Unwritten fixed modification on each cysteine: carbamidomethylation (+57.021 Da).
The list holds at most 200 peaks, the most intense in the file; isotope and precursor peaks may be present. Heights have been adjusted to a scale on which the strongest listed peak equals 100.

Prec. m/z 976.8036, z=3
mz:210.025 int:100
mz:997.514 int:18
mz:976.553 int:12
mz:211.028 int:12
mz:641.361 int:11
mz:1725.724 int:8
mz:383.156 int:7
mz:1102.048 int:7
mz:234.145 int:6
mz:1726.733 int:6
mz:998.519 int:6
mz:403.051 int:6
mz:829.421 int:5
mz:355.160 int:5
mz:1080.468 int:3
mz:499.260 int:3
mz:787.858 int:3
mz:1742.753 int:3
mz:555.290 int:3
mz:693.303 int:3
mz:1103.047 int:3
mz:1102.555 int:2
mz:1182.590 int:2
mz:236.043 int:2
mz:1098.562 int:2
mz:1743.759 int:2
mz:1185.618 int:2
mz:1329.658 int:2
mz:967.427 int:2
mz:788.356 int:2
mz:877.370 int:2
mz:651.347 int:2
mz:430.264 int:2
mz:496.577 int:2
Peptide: INVNAGVSTNSAAPESSGSSTPAGMPNPVSK [60%]
Fragment matches:
997.514 y10+
641.361 y6+
234.145 y2+
998.519 y10+ isotope
829.421 y8+
499.260 y10++
1098.562 y11+
1329.658 y14+
651.347 b7-NH3+
430.264 y4+

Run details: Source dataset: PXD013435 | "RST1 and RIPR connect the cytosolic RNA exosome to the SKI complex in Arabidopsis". The sample is from Arabidopsis thaliana. Recorded for this sample: strain: Col-0; material: flower buds. Proteins were cut into peptides with trypsin. Instrument for these spectra: Q Exactive.